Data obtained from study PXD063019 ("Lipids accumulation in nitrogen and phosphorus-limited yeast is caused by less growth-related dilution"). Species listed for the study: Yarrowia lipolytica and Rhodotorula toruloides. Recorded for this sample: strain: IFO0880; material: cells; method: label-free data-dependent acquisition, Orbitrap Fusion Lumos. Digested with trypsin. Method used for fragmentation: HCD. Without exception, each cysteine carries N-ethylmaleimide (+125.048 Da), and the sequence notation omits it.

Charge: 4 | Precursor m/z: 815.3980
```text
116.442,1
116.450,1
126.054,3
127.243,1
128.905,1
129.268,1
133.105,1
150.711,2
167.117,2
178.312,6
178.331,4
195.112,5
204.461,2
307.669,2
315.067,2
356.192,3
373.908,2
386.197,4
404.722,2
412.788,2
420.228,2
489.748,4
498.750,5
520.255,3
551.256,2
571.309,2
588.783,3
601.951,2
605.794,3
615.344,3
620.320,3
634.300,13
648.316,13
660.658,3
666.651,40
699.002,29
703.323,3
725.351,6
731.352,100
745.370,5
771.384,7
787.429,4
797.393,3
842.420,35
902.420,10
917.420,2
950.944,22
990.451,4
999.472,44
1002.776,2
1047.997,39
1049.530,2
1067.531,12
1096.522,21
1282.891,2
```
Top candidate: QPPPPPPPMGAPPPPPGSASGHGHGGDATPAGVGSK (probable)
Mods: none
Elemental formula: C143H216N42O44S
Monoisotopic mass: 3257.5676 Da
Matched intensity: 71%
Bonds covered: 8 of 35
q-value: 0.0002
Source protein: BY PROTMAP: gi|472580302|gb|EMS18118.1| KH domain protein [Rhodosporidium toruloides NP11] gi|647394248|emb|CDR35476.1| RHTO0S01e00100g1_1 [Rhodosporidium toruloides] (FGENESH: predicted gene_10.341, A0A0K3CL08)
Location: 65-100
Measured neutral mass: 3257.563 Da
Order not shown by the fragments: Q1-A11, P16-H22, G23-D27, A28-T29, P30-K36
Labelled peaks:
```text
116.442,1 <?>
116.450,1 <?>
126.054,3 <?>
127.243,1 <?>
128.905,1 <?>
129.268,1 <?>
133.105,1 <?>
150.711,2 <?>
167.117,2 <internal PP-CO>
178.312,6 <?>
178.331,4 <?>
195.112,5 <internal PP>
204.461,2 <?>
307.669,2 <?>
315.067,2 <?>
356.192,3 <?>
373.908,2 <?>
386.197,4 <?>
404.722,2 <?>
412.788,2 <?>
420.228,2 <?>
489.748,4 <?>
498.750,5 <?>
520.255,3 <internal PPPPM>
551.256,2 <?>
571.309,2 <?>
588.783,3 <?>
601.951,2 <y21^3>
605.794,3 <y14^2>
615.344,3 <y7>
620.320,3 <?>
634.300,13 <y22^3>
648.316,13 <?>
660.658,3 <?>
666.651,40 <y23^3>
699.002,29 <y24^3>
703.323,3 <?>
725.351,6 <?>
731.352,100 <y25^3>
745.370,5 <?>
771.384,7 <?>
787.429,4 <y9>
797.393,3 <?>
842.420,35 <?>
902.420,10 <y21^2>
917.420,2 <?>
950.944,22 <y22^2>
990.451,4 <?>
999.472,44 <y23^2>
1002.776,2 <?>
1047.997,39 <y24^2>
1049.530,2 <b11-H2O>
1067.531,12 <b11>
1096.522,21 <y25^2>
1282.891,2 <?>
```